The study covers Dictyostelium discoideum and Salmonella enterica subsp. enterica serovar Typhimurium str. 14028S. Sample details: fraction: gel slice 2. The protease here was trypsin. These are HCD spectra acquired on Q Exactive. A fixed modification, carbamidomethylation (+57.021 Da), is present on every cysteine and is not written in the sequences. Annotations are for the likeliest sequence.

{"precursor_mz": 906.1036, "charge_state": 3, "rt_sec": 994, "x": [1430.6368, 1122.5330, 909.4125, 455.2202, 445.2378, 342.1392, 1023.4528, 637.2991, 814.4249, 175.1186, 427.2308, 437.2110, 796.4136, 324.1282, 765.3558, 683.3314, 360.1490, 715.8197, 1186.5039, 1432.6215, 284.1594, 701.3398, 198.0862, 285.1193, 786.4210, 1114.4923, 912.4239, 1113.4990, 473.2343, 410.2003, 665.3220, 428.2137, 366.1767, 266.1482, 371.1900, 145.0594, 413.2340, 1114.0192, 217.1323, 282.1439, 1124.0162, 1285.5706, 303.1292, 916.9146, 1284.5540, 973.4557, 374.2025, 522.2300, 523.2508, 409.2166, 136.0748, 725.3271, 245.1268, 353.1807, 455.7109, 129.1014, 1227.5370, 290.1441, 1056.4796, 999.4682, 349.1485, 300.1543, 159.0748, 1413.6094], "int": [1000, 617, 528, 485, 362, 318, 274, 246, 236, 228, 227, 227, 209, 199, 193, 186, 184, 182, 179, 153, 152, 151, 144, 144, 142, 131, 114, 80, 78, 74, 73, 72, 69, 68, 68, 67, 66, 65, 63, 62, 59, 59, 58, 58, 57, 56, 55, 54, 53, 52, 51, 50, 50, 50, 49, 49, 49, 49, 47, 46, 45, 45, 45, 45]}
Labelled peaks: 175.1186 y1 +R; 290.1441 y2 +D; 725.3271 y6; 909.4125 y8 +PS; 1023.4528 y9 +N; 1186.5039 y10 +Y; 1430.6368 y12 +PF; 715.8197 y12²⁺; 1122.5330 y21²⁺; 145.0594 b2 +GS; 303.1292 b4 +AS; 360.1490 b5 +G; 473.2343 b6 +I; 1413.6094 y12-NH3; 1114.0192 y21-NH3²⁺; 198.0862 b3-H2O; 285.1193 b4-H2O; 342.1392 b5-H2O; 455.2202 b6-H2O; 445.2378 a6; 159.0748 internal SA; 217.1323 internal PF-CO; 245.1268 internal PF; 282.1439 internal PTT-H2O; 300.1543 internal PTT; 413.2340 internal IPTT; 522.2300 internal PFYN; 136.0748 imm. Y
Plausible peptides:
1. GSASGIPTTLSGSGIPFYNPSSPNHDR, 90%
Modified residues: none
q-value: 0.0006
Source protein: von Willebrand factor A domain-containing protein DDB_G0286969 (DDB_G0286969, C7G046)
Organism: Dictyostelium discoideum
Residues the ladder does not order: G1-S2, A3-S4, P7-I15, P16-F17, P20-S21, S22-H25